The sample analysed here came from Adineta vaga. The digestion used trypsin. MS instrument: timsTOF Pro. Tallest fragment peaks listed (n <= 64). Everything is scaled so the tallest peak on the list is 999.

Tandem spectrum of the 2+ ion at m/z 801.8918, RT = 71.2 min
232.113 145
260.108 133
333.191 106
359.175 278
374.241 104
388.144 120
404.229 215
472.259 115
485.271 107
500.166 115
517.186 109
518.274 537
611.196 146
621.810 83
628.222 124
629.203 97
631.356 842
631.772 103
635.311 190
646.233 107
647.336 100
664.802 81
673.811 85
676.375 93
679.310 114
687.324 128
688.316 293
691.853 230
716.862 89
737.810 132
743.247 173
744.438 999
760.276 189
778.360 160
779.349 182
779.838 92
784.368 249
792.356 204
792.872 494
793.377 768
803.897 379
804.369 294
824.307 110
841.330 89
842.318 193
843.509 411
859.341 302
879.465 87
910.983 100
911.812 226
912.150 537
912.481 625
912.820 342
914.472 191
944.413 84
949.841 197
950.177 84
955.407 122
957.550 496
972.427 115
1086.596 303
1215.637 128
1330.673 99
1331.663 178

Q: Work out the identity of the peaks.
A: 333.191 y2; 388.144 b4; 404.229 y3; 500.166 b5-NH3; 517.186 b5; 518.274 y4; 628.222 b6-H2O; 629.203 b6-NH3; 631.356 y5; 646.233 b6; 743.247 b7-NH3; 744.438 y6; 760.276 b7; 793.377 prec-NH3^2+; 841.330 b8-H2O; 842.318 b8-NH3; 843.509 y7; 859.341 b8; 955.407 b9-NH3; 957.550 y8; 972.427 b9; 1086.596 y9; 1215.637 y10; 1330.673 y11

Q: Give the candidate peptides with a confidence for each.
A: NGTDEENVILNAWK
Certainty: 99%

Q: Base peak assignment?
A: At m/z 744.438: y6, corresponding to the last 6 residues (ILNAWK), charge 1+.